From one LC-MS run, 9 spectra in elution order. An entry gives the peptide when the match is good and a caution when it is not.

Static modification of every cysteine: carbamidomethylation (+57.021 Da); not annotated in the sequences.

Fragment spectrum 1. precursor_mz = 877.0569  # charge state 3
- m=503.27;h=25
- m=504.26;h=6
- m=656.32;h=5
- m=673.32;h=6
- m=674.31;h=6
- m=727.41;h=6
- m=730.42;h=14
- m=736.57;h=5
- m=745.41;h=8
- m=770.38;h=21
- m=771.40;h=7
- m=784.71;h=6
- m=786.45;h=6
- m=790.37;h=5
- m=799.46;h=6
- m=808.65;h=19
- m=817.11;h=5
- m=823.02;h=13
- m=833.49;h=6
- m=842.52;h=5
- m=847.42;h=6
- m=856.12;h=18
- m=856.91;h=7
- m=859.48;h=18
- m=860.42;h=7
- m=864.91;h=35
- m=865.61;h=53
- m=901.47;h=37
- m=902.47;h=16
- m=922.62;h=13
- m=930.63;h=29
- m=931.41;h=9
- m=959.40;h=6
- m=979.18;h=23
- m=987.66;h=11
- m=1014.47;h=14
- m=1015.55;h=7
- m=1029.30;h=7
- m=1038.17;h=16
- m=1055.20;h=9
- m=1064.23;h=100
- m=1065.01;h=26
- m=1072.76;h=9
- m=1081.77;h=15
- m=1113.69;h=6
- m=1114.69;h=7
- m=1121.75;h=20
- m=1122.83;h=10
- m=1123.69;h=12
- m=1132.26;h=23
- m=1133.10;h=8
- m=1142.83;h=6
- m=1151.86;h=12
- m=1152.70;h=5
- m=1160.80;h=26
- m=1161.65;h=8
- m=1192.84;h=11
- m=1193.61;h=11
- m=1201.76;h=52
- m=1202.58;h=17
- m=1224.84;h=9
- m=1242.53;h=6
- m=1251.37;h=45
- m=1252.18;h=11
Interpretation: KVCDGILDCPGREDEN[+0.9840]NTSTGKY
ID confidence: strong
Alternative assignments: KVCDGILDCPGREDENN[+0.9840]TSTGKY (very weak)
Peak assignments (first sequence):
- 1064.23: y19²⁺
- 1201.76: y21²⁺
- 1251.37: y22²⁺
- 901.47: b8
- 864.91: y15²⁺
- 930.63: b16²⁺
- 1160.80: b21²⁺
- 503.27: b4
- 979.18: y17²⁺
- 1132.26: b20²⁺
- 770.38: y7
- 1121.75: y20²⁺
- 808.65: b14²⁺
- 1038.17: b18²⁺
- 902.47: b8 M+1
- 1081.77: b19²⁺
- 1014.47: y9
- 922.62: y16²⁺
- 987.66: b17²⁺
- 1055.20: y19-H2O²⁺
- 1224.84: b22²⁺
- 1015.55: y9 M+1
- 771.40: y7 M+1
- 786.45: b7
- 673.32: b6
- 504.26: b4 M+1
- 736.57: y13²⁺

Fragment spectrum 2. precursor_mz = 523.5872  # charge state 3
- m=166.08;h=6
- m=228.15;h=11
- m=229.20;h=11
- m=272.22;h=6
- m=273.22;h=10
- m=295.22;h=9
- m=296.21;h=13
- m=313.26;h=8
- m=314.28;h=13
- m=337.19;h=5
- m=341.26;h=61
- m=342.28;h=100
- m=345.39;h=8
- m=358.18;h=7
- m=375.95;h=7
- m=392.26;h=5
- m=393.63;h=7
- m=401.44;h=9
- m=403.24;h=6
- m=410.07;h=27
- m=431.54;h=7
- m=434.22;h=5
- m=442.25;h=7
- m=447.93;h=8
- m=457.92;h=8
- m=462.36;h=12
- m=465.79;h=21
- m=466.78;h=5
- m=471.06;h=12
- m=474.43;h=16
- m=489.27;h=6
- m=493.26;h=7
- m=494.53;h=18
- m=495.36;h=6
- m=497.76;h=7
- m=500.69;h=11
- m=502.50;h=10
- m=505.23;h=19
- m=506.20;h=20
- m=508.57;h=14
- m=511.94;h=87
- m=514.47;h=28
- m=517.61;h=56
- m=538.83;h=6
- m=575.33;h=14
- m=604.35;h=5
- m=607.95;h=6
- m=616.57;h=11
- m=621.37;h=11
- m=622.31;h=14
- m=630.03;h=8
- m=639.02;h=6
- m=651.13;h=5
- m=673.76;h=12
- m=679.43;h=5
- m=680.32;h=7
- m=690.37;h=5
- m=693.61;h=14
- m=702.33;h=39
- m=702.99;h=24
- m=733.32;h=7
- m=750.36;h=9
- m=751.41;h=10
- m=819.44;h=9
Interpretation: HLPNLN[+0.9840]EEQRNGF
ID confidence: strong
Peak assignments:
- 517.61: precursor-H2O³⁺
- 702.33: b12²⁺
- 410.07: b7²⁺
- 465.79: b8-H2O²⁺
- 575.33: b5
- 673.76: b11²⁺
- 462.36: b4
- 621.37: y5
- 401.44: b7-H2O²⁺
- 750.36: y6
- 819.44: b7
- 493.26: y4
- 375.95: y6²⁺
- 497.76: y8²⁺
- 538.83: b9²⁺
- 166.08: y1
- 604.35: y5-NH3
- 337.19: y3
- 690.37: b6

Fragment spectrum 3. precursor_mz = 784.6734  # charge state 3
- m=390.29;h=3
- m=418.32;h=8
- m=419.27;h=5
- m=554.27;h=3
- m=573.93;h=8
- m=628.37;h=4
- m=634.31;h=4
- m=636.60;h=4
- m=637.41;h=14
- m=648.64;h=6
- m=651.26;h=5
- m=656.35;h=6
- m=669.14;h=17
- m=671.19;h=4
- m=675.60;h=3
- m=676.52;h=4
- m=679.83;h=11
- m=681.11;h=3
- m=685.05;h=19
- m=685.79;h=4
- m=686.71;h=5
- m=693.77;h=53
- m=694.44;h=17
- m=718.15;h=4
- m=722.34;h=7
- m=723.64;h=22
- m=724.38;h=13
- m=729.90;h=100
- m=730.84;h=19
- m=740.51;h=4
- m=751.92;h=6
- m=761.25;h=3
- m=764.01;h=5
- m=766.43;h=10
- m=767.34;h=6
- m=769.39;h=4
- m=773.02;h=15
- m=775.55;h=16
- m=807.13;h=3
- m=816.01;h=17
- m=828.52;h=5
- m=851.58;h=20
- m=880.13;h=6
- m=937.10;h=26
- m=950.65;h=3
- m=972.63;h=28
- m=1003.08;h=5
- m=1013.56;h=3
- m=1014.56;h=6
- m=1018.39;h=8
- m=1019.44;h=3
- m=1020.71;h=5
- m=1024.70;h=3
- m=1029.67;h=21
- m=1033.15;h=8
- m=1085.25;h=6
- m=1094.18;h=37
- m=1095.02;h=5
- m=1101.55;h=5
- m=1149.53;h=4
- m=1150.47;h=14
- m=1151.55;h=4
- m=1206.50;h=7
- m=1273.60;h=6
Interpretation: N[+0.9840]GDPKDDFQKPN[+0.9840]GSQAGNANEF
ID confidence: strong
Peak assignments:
- 729.90: b21³⁺
- 1094.18: b21²⁺
- 972.63: b19²⁺
- 937.10: b18²⁺
- 1029.67: b20²⁺
- 851.58: b16²⁺
- 816.01: b15²⁺
- 679.83: b12²⁺
- 1033.15: y19²⁺
- 1018.39: b9
- 722.34: y7
- 1206.50: y12
- 751.92: b14²⁺
- 651.26: y6
- 628.37: b6
- 1019.44: b9 M+1

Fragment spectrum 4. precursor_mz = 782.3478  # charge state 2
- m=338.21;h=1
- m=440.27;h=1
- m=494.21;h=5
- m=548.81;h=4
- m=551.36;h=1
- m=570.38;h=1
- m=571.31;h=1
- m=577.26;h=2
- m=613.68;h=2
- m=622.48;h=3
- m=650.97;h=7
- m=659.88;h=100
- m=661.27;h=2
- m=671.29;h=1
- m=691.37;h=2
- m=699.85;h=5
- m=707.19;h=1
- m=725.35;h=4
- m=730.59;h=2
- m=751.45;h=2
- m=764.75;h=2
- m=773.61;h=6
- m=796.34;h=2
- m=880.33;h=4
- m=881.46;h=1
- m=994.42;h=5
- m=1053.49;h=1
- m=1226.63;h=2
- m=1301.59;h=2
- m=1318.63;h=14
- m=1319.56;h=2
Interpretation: NMPNLNEEQRN[+0.9840]GF
ID confidence: very strong
Peak assignments:
- 659.88: y11²⁺
- 1318.63: y11
- 650.97: y11-H2O²⁺
- 773.61: precursor-H2O²⁺
- 994.42: y8
- 699.85: b12²⁺
- 494.21: y4
- 880.33: y7
- 725.35: y12²⁺
- 622.48: y5
- 751.45: y6
- 1319.56: y11 M+1
- 1301.59: y11-NH3
- 1226.63: b10
- 881.46: y7 M+1
- 338.21: y3

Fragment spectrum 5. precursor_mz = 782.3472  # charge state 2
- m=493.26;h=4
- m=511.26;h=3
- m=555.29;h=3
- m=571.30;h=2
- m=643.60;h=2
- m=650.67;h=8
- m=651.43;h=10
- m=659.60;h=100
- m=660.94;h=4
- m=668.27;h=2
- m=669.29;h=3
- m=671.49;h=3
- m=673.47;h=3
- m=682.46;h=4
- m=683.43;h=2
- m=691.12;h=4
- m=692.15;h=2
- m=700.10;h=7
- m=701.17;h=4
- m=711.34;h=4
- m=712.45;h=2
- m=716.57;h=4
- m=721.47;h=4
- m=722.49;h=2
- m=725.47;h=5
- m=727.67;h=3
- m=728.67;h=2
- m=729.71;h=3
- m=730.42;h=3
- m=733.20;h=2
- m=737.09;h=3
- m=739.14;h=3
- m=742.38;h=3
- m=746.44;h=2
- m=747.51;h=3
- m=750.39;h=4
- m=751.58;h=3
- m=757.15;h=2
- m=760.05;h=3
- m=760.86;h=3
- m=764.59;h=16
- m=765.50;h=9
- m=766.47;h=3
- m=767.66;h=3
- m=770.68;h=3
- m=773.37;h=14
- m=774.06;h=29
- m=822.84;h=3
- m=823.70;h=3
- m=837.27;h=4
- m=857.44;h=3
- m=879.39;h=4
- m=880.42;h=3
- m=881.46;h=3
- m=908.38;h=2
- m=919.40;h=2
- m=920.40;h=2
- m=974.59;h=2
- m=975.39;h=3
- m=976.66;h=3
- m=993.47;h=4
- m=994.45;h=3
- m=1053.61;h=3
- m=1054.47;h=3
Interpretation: NMPN[+0.9840]LNEEQRNGF
ID confidence: moderate
Alternative assignments: N[+0.9840]MPNLNEEQRNGF (very weak)
Peak assignments (first sequence):
- 659.60: y11²⁺
- 773.37: precursor-H2O²⁺
- 650.67: y11-H2O²⁺
- 993.47: y8
- 750.39: y6
- 879.39: y7
- 493.26: y4
- 994.45: y8 M+1
- 1054.47: b9-NH3
- 668.27: b6-NH3
- 571.30: b5

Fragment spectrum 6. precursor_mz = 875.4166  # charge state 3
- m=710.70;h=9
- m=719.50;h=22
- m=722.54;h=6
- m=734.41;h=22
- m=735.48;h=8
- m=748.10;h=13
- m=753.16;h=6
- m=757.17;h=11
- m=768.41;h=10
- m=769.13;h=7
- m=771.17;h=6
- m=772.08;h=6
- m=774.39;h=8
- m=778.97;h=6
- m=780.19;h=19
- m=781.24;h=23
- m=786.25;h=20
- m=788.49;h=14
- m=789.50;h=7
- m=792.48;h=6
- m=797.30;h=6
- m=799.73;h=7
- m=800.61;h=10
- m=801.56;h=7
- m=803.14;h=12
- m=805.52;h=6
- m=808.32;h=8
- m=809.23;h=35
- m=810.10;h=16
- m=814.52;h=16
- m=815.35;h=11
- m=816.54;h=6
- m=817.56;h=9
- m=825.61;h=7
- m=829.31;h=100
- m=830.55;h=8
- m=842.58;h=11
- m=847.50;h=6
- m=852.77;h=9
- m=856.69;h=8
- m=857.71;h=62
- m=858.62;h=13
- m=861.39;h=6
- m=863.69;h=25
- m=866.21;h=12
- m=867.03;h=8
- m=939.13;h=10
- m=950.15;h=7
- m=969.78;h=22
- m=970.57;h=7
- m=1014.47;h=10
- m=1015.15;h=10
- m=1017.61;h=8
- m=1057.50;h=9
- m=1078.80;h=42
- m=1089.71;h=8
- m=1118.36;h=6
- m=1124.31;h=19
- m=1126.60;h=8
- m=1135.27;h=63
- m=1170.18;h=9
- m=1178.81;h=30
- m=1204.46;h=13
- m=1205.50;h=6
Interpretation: FNEKSKELTTEIDNNIEQISSY with a sodium ion in place of a proton (+21.982 Da) (unlocalised)
ID confidence: strong
Peak assignments:
- 1135.27: b19²⁺
- 1078.80: b18²⁺
- 1178.81: b20²⁺ or b10
- 734.41: b6
- 1204.46: y10
- 939.13: b16²⁺
- 768.41: b13²⁺
- 1014.47: b17²⁺
- 1089.71: y9
- 735.48: b6 M+1
- 825.61: b14²⁺
- 861.39: y7
- 1205.50: y10 M+1

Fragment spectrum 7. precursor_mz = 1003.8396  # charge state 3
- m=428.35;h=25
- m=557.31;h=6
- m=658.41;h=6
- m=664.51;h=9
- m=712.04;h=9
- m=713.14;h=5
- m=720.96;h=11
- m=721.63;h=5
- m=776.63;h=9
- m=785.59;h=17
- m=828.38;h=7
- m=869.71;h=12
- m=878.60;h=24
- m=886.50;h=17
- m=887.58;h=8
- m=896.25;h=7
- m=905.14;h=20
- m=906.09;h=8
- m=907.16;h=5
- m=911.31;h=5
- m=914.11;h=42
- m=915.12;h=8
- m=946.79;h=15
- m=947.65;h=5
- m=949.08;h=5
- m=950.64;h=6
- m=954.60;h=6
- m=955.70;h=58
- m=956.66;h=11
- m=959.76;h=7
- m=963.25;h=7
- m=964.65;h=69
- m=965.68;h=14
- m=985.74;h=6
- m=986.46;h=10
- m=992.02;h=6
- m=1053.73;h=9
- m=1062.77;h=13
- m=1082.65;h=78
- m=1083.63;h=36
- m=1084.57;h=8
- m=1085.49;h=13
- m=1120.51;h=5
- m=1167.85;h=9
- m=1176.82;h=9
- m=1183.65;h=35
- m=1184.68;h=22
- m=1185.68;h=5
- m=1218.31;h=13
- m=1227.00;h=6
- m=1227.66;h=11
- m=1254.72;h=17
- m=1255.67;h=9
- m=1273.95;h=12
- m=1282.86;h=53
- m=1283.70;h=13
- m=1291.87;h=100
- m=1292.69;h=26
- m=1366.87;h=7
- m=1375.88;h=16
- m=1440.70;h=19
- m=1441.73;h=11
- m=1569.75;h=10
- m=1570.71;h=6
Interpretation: N[+0.9840]QELRADGTVNQIEGEATPVN[+0.9840]LTEPAKL
ID confidence: moderate
Alternative assignments: NQ[+0.9840]ELRADGTVNQIEGEATPVN[+0.9840]LTEPAKL (very weak)
Peak assignments (first sequence):
- 1291.87: b24²⁺
- 1082.65: y10
- 964.65: b18²⁺
- 955.70: b18-H2O²⁺
- 1282.86: b24-H2O²⁺
- 914.11: b17²⁺
- 1083.63: y10 M+1
- 1183.65: y11
- 428.35: y4
- 878.60: b16²⁺
- 905.14: b17-H2O²⁺
- 1440.70: b13 or y14
- 785.59: y15²⁺ or b14²⁺
- 1254.72: y12
- 886.50: y8
- 1375.88: b26²⁺
- 1062.77: b20²⁺
- 1085.49: b10
- 1218.31: b23-H2O²⁺
- 720.96: y14²⁺ or b13²⁺
- 1569.75: b14 or y15
- 986.46: b9
- 776.63: y15-H2O²⁺ or b14-H2O²⁺
- 1176.82: b22²⁺
- 712.04: y14-H2O²⁺ or b13-H2O²⁺
- 664.51: b12²⁺
- 1255.67: y12 M+1
- 1053.73: b20-H2O²⁺
- 887.58: y8 M+1
- 828.38: b7
- 963.25: y18²⁺
- 658.41: y6
- 985.74: y9
- 1227.00: b23²⁺
- 557.31: y5
- 1120.51: b21²⁺

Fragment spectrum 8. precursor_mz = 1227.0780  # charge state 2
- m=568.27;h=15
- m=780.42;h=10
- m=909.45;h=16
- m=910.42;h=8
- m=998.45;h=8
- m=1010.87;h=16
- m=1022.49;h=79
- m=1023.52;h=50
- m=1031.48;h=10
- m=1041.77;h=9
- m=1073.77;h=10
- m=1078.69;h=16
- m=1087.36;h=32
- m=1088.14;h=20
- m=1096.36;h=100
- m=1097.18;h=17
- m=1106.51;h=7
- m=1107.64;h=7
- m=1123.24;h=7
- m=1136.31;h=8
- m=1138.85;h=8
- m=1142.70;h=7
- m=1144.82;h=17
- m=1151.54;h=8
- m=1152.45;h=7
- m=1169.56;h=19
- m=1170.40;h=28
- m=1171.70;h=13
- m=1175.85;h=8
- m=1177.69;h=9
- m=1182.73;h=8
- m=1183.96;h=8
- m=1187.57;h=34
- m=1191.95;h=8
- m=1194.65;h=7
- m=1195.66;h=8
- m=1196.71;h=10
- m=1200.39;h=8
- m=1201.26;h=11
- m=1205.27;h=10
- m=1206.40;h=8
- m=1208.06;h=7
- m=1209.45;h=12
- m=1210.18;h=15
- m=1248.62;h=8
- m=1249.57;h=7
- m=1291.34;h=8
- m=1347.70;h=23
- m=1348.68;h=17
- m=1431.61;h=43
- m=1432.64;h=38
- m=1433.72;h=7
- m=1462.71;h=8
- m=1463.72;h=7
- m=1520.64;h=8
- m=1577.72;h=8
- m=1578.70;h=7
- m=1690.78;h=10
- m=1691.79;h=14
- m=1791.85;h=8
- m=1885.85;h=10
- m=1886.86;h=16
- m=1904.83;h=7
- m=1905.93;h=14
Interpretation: N[+0.9840]RAPQPDELPEVDN[+0.9840]LTLDGNPF
ID confidence: strong
Alternative assignments: NRAPQ[+0.9840]PDELPEVDN[+0.9840]LTLDGNPF (very weak)
Peak assignments (first sequence):
- 1096.36: b20²⁺
- 1022.49: b9
- 1023.52: b9 M+1
- 1431.61: y13
- 1432.64: y13 M+1
- 1187.57: y11-H2O
- 1347.70: b12
- 1169.56: y21²⁺
- 1348.68: b12 M+1
- 1886.86: b17-H2O
- 909.45: b8
- 568.27: b5
- 780.42: b7
- 1690.78: b15
- 1885.85: y17
- 1462.71: b13
- 1791.85: b16
- 1577.72: b14
- 910.42: b8 M+1
- 1248.62: b11
- 1578.70: b14 M+1
- 1106.51: y10
- 1463.72: b13 M+1
- 1904.83: b17
- 1249.57: b11 M+1

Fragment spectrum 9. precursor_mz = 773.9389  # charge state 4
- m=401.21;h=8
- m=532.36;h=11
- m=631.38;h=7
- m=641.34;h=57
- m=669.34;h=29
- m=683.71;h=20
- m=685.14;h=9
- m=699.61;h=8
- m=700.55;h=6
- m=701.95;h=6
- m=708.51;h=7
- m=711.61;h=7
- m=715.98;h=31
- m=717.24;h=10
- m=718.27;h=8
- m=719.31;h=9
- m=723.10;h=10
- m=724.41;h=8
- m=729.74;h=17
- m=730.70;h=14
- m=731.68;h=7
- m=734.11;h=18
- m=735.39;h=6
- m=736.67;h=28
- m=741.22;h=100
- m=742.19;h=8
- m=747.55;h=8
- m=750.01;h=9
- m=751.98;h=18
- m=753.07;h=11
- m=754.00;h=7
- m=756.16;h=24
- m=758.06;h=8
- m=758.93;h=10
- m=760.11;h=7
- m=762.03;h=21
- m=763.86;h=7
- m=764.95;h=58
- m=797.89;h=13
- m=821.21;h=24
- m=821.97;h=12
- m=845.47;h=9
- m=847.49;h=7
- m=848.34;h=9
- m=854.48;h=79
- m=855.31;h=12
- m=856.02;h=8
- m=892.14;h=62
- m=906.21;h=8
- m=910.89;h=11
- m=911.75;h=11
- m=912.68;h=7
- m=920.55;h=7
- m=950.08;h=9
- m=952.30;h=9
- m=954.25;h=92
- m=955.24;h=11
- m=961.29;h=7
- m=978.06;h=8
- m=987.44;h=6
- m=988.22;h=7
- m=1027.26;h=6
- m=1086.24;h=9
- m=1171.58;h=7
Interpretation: RTTVEIKIIEGEPNLKVPGN[+0.9840]VTAVLGETL isolated at M+1
ID confidence: moderate
Alternative assignments: RTTVEIKIIEGEPN[+0.9840]LKVPGNVTAVLGETL isolated at M+1 (very weak)
Peak assignments (first sequence):
- 954.25: b27³⁺
- 854.48: b24³⁺
- 892.14: b25³⁺
- 641.34: b17³⁺
- 734.11: b13²⁺
- 532.36: y5
- 952.30: b17-H2O²⁺
- 401.21: y4-H2O
- 747.55: y15-H2O²⁺
- 847.49: b15²⁺
- 1171.58: y12
- 631.38: y6
- 961.29: b17²⁺

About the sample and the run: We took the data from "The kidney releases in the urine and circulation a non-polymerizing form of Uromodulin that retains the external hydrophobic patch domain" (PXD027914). The material is from Homo sapiens. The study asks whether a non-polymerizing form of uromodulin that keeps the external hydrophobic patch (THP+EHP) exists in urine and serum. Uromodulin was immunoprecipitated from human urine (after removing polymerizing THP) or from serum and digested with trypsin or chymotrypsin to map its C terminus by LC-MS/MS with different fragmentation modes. Experimental condition: method: Orbitrap Fusion Lumos, chymotrypsin digest, CID. enzyme=chymotrypsin. The spectra were recorded with CID fragmentation. Low-resolution MS/MS; allow 0.5 m/z on fragment masses.